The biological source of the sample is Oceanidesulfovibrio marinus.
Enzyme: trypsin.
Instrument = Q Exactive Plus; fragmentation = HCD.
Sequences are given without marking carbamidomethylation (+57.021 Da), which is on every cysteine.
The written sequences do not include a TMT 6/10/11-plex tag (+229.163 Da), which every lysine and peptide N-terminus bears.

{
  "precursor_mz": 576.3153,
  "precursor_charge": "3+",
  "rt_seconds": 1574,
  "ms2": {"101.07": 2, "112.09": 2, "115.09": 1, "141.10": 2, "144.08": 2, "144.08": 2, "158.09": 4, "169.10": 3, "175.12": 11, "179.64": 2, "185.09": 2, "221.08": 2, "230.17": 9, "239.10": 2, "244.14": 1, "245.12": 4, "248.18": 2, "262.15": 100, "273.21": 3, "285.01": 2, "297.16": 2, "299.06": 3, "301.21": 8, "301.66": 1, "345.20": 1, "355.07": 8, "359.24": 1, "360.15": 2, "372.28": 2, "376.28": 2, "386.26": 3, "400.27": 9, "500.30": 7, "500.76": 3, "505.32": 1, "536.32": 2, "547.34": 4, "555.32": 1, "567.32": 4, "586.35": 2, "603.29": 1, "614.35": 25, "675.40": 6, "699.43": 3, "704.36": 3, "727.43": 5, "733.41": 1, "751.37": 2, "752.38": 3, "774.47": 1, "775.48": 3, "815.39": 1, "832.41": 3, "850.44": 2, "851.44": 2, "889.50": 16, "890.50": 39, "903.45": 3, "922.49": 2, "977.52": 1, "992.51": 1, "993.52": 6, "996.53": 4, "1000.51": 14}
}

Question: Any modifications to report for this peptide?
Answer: No modifications to list.

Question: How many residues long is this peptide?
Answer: It contains 14 residues.

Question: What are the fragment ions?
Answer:
y1: 175.12
y3: 359.24
y6: 704.36
y7: 832.41
y8: 903.45
y9: 1000.51
y9^2+: 500.76
b2: 386.26
b3: 500.30
b4: 614.35
b5: 727.43
y1-NH3: 158.09
y7-NH3: 815.39
a4: 586.35
a5: 699.43
internal PAQ: 297.16
imm Q: 101.07
imm R-NH3: 112.09
tag ion: 230.17

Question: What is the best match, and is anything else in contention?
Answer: GVNNLPAQESEALR - 99%